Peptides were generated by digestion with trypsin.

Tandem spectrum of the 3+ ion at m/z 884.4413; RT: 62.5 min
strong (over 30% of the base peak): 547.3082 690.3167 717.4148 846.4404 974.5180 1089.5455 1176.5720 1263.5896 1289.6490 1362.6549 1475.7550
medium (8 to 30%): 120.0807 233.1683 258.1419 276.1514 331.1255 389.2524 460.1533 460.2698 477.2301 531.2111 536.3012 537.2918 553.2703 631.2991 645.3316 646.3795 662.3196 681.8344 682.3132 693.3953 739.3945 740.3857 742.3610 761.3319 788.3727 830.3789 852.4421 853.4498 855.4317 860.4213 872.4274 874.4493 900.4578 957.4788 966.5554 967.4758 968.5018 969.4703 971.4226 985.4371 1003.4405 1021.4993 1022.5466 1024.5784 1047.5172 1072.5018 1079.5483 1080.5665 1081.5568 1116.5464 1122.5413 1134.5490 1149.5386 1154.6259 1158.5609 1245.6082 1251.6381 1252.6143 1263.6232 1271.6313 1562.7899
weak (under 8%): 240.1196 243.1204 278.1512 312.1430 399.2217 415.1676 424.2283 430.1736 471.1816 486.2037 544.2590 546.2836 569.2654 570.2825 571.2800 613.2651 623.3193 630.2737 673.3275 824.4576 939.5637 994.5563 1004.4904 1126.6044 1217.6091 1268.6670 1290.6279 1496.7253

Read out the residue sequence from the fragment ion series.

Precursor m/z = 884.4413, charge = 3+, neutral mass = 2650.302 Da.

y ladder, read from the C-terminal end, beginning with water plus a proton (19.018):
y2 276.1514: +257.1336 = a gap that may be A + W, or E + K, or R + T (this step gives no order)
y3 389.2524: +113.1010 = L/I
y4 460.2698: +71.0174 = A
y5 547.3082: +87.0384 = S
y6 646.3795: +99.0713 = V
y7 717.4148: +71.0353 = A
y8 846.4404: +129.0256 = E
y9 974.5180: +128.0776 = Q
y10 1089.5455: +115.0275 = D
y11 1176.5720: +87.0265 = S
y12 1289.6490: +113.0770 = L/I
From the last y ion to the intact peptide (MH+): 1361.66 = a gap of unknown composition

b series | from N-terminus | start H+ (1.007):
b? 424.2283: +423.2210 = a gap of unknown composition
b? 553.2703: +129.0420 = E
b? 690.3167: +137.0464 = H
b? 900.4578: +210.1411 = a gap that may be L/I + P (this step gives no order)
b? 1047.5172: +147.0594 = F
b? 1134.5490: +87.0318 = S
b? 1263.5896: +129.0406 = E
b? 1362.6549: +99.0653 = V
b? 1475.7550: +113.1001 = L/I
b? 1562.7899: +87.0349 = S

The steps fix {423.2210}EH{210.1411}FSEVLSDQEAVSAL{257.1336}, where a mass stands for residues that they leave open. I and L are not distinguished.

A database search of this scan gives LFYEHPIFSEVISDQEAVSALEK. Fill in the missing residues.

LFY weighs 423.216, for the gap of 423.2210.
PI weighs 210.137, for the gap of 210.1411.
EK weighs 257.138, for the gap of 257.1336.
The peptide's calculated mass is 2650.317 Da.

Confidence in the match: 99%
Fragment ions: {"y(11)": 1176.5720, "b(10)": 1263.5896, "b(11)": 1362.6549, "y(10)": 1089.5455, "y(5)": 547.3082, "y(8)": 846.4404, "b(5)": 690.3167, "y(7)": 717.4148, "y(9)": 974.5180, "y(12)": 1289.6490, "b(12)": 1475.7550, "y(9)-NH3": 957.4788, "b(8)": 1047.5172, "y(2)-H2O": 258.1419, "y(6)": 646.3795, "b(10)-H2O": 1245.6082, "a(5)": 662.3196, "y(4)": 460.2698, "y(2)": 276.1514, "b(7)": 900.4578, "b(11)^2": 681.8344, "y(3)": 389.2524, "y(12)^2": 645.3316, "int SDQ": 331.1255, "a(2)": 233.1683, "y(11)-H2O": 1158.5609, "b(9)": 1134.5490, "imm(F)": 120.0807, "y(12)-H2O": 1271.6313, "b(9)-H2O": 1116.5464, "b(4)": 553.2703, "int IFSE": 477.2301, "b(14)-H2O^2": 830.3789, "y(10)-NH3": 1072.5018, "b(13)": 1562.7899, "b(3)": 424.2283, "b(10)-H2O^2": 623.3193, "int YEH": 430.1736}